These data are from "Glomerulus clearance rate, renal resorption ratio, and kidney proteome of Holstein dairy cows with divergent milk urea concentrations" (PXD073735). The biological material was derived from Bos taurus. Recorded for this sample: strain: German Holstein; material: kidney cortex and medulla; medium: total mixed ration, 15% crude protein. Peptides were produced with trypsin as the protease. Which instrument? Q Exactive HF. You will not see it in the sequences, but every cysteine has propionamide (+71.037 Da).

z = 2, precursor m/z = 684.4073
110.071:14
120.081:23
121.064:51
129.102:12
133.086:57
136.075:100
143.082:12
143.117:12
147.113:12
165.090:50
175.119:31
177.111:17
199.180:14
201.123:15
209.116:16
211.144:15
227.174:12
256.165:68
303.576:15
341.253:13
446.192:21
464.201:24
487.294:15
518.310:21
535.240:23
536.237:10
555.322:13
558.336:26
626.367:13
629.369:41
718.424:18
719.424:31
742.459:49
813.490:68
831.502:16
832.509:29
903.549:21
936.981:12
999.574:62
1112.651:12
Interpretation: AALLWALAAALQR
Probability correct: 0.90
Mods: none; Formula: C64H106N18O15; Monoisotopic mass: 1366.8085 Da; Precursor mass error: -6.2 ppm; Bond coverage: 9 of 12; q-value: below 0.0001; Taxon: Bos taurus; Measured neutral mass: 1366.800 Da; Residues the ladder does not order: A10-Q12
Assignments:
110.071:14 (unknown)
120.081:23 (unknown)
121.064:51 (unknown)
129.102:12 (unknown)
133.086:57 (unknown)
136.075:100 (unknown)
143.082:12 (b2)
143.117:12 (unknown)
147.113:12 (unknown)
165.090:50 (unknown)
175.119:31 (y1)
177.111:17 (unknown)
199.180:14 (unknown)
201.123:15 (unknown)
209.116:16 (unknown)
211.144:15 (unknown)
227.174:12 (unknown)
256.165:68 (b3)
303.576:15 (unknown)
341.253:13 (unknown)
446.192:21 (unknown)
464.201:24 (unknown)
487.294:15 (y4)
518.310:21 (unknown)
535.240:23 (unknown)
536.237:10 (unknown)
555.322:13 (b5)
558.336:26 (y5)
626.367:13 (b6)
629.369:41 (y6)
718.424:18 (unknown)
719.424:31 (unknown)
742.459:49 (y7)
813.490:68 (y8)
831.502:16 (unknown)
832.509:29 (unknown)
903.549:21 (unknown)
936.981:12 (unknown)
999.574:62 (y9)
1112.651:12 (y10)